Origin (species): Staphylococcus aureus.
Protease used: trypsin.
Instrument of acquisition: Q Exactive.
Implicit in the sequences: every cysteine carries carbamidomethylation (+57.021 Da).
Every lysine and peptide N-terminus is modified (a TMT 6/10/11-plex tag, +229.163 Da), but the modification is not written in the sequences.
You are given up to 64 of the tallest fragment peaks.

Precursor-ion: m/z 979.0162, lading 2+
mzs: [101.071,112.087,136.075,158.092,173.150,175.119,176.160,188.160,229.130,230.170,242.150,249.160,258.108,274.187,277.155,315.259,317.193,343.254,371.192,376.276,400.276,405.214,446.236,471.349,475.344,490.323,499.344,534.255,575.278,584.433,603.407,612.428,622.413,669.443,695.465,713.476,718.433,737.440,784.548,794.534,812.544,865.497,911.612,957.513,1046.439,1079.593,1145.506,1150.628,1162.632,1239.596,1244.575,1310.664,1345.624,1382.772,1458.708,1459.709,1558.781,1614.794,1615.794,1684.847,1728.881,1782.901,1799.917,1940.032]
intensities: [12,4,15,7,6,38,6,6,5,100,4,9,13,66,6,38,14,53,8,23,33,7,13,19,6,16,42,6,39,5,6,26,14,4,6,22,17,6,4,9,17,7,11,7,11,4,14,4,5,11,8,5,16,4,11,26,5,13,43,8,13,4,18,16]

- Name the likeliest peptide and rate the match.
  LFIDSTQQYVSGDVR
Posterior probability: 99%

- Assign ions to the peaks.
  m/z 175.119: y(1)
m/z 274.187: y(2)
m/z 446.236: y(4)
m/z 1239.596: y(11)
m/z 343.254: b(1)
m/z 490.323: b(2)
m/z 603.407: b(3)
m/z 718.433: b(4)
m/z 1162.632: b(8)
m/z 1782.901: b(14)
m/z 158.092: y(1)-NH3
m/z 315.259: a(1)
m/z 101.071: imm Q
m/z 112.087: imm R-NH3
m/z 136.075: imm Y
m/z 230.170: whole tag

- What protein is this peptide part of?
  Argininosuccinate synthase (argG, P63644), residues 324 to 338.

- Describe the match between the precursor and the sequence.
  Referenced to the computed m/z of 979.0150, the error is +1.2 ppm.

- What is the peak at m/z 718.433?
  At m/z 718.433 the ion is b(4), which denotes the first 4 residues (LFID), charge 1+.